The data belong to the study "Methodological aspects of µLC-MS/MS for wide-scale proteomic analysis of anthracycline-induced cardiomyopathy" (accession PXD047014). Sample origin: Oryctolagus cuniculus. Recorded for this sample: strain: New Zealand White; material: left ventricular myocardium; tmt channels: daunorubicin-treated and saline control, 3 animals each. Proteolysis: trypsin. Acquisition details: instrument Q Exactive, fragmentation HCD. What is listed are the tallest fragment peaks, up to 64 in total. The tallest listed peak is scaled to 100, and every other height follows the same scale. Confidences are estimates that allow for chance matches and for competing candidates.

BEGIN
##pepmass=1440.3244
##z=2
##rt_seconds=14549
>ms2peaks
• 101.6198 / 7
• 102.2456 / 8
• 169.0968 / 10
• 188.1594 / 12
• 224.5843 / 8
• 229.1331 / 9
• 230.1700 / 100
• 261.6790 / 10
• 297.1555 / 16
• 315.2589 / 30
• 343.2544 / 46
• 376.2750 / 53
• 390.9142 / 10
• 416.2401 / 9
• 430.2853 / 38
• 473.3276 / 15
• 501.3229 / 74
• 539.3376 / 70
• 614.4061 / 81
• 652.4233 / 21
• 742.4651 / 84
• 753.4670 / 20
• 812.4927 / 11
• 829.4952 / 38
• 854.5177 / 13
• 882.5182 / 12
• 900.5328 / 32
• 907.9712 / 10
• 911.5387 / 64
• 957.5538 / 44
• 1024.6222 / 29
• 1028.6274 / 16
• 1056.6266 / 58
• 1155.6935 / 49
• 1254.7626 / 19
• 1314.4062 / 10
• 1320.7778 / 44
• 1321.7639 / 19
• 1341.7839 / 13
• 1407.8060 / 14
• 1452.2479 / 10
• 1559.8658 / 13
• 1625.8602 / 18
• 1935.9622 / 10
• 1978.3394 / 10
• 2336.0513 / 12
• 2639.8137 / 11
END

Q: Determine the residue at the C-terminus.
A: K, that is, lysine.

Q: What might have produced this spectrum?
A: [+229.1629]-ISALQSAGVVVSMSPAQLGTTIYK[+229.1629] [99%]

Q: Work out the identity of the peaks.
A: 230.1700 (whole tag); 742.4651 (b5); 614.4061 (b4); 501.3229 (b3); 539.3376 (y2); 911.5387 (y6); 1056.6266 (b9); 376.2750 (y1); 1155.6935 (b10); 343.2544 (b1); 1320.7778 (y10); 957.5538 (b8); 829.4952 (b6); 430.2853 (b2); 900.5328 (b7); 315.2589 (a1); 1024.6222 (y7); 652.4233 (y3); 753.4670 (y4); 1254.7626 (b11); 1625.8602 (y13); 297.1555 (internal-PAQ); 1028.6274 (a9); 473.3276 (a3); 1407.8060 (y11); 854.5177 (y5); 1341.7839 (b12); 1559.8658 (b14); 882.5182 (b7-18); 169.0968 (internal-PA)

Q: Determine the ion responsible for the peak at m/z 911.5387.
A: m/z 911.5387 is identified as y6, representing the last 6 residues (GTTIYK), charge 1+.

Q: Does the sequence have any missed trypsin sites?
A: Count: 0.